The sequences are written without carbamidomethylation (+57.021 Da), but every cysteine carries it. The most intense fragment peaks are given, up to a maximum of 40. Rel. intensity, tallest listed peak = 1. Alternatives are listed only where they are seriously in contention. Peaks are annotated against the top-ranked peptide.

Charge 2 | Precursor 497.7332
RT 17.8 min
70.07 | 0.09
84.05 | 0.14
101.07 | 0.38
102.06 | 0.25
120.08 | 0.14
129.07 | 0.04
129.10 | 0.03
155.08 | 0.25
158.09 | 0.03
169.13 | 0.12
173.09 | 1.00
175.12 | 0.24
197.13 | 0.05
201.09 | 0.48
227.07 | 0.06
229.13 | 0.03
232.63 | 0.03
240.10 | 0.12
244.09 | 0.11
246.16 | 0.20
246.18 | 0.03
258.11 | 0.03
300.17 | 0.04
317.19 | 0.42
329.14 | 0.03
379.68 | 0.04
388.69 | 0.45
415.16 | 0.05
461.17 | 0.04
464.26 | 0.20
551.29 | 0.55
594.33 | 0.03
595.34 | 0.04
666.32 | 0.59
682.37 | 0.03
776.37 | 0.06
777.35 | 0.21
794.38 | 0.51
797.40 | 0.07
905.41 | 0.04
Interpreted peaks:
84.05  E-H2O immonium
101.07  Q immonium
102.06  E immonium
120.08  F immonium
158.09  y1-NH3
173.09  a2
175.12  y1
201.09  b2
229.13  y2-NH3
232.63  y4^2
240.10  EQ-H2O internal
244.09  QD internal
246.16  y2
258.11  EQ internal
300.17  y3-NH3
317.19  y3
329.14  b3
388.69  y7-H2O^2
464.26  y4
551.29  y5
666.32  y6
776.37  y7-H2O
777.35  y7-NH3
794.38  y7
905.41  y8-H2O
Ranking:
- AEQDSFAAR [0.99]
Modifications: none; Elemental formula: C41H63N13O16; Error: +0.3 ppm; Share of listed intensity explained: 87%; Backbone bonds with an ion: 7 of 8; From protein: Probable acetyl-CoA acetyltransferase (atoB, Q0RDD4); Protein positions: 173-181

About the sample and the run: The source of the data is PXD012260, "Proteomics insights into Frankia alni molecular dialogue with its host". The sample under study is from Frankia alni ACN14a. Sample conditions: strain: ACN14a. Protease for the digest: trypsin. The instrument was Q Exactive.